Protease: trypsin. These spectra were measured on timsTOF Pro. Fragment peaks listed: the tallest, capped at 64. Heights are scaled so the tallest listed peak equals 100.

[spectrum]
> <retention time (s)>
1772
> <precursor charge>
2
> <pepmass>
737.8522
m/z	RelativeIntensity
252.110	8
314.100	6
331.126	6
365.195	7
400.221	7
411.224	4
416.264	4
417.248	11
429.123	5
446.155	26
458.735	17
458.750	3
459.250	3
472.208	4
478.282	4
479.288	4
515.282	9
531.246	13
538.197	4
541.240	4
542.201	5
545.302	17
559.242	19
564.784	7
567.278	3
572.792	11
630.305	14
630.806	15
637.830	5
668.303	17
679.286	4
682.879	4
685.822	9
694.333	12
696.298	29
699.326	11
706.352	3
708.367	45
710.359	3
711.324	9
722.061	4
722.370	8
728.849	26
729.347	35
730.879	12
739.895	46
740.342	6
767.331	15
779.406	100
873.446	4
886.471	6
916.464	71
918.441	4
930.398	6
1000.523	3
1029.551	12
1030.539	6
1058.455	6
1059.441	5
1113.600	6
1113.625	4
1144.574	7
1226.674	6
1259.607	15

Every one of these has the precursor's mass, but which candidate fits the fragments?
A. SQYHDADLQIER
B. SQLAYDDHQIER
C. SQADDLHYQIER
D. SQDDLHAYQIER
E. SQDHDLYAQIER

(D)
Count the b and y ions that match: 7 for A, 8 for B, 9 for C, 20 for D and 12 for E.

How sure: very high
Annotation: y3 at 417.248 | y4 at 545.302 | y5 at 708.367 | y6 at 779.406 | y7 at 916.464 | y7++ at 458.735 | y8 at 1029.551 | y8++ at 515.282 | y9 at 1144.574 | y9++ at 572.792 | y10 at 1259.607 | y10++ at 630.305 | y11++ at 694.333 | b3 at 331.126 | b4 at 446.155 | b5 at 559.242 | b6 at 696.298 | b7 at 767.331 | b8 at 930.398 | b9 at 1058.455 | y3-NH3 at 400.221 | y11-NH3++ at 685.822 | b3-NH3 at 314.100 | b4-NH3 at 429.123 | a5 at 531.246 | a6 at 668.303 | parent-H2O++ at 728.849 | parent-NH3++ at 729.347 | internal QDDL at 472.208 | y10++ isotope at 630.806